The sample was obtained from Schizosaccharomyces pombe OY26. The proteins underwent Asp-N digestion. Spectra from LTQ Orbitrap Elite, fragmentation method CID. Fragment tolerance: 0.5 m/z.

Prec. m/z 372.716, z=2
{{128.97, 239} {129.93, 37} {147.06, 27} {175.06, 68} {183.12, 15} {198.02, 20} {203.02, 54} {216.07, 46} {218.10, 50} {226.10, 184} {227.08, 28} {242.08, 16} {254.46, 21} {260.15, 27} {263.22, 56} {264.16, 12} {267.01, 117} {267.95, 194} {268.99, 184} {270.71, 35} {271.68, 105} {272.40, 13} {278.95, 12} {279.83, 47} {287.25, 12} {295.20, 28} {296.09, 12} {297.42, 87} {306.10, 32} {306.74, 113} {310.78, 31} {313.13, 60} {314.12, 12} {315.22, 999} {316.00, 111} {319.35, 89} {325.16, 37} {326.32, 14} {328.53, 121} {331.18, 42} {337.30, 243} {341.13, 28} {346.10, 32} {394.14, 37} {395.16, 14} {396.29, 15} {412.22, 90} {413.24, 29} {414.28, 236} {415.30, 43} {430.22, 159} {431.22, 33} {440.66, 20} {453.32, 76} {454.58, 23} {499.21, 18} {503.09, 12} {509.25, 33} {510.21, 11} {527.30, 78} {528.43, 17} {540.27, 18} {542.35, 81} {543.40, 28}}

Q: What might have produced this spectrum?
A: DSKVPKA (99%)

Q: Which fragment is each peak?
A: y2 at 218.10, y3 at 315.22, y4 at 414.28, y5 at 542.35, y5^2+ at 271.68, b2 at 203.02, b3 at 331.18, b4 at 430.22, b5 at 527.30, b3-H2O at 313.13, b4-H2O at 412.22, b5-H2O at 509.25, a2 at 175.06, y4 isotope at 415.30, b4 isotope at 431.22, b5 isotope at 528.43, y5 isotope at 543.40

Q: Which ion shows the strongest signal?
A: At m/z 315.22: y3, corresponding to the last 3 residues (PKA), charge 1+.

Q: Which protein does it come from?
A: Ribosome-associated molecular chaperone sks2 (sks2, Q10284), residues 325 to 331.

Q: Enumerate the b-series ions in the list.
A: b2, b3, b4 and b5.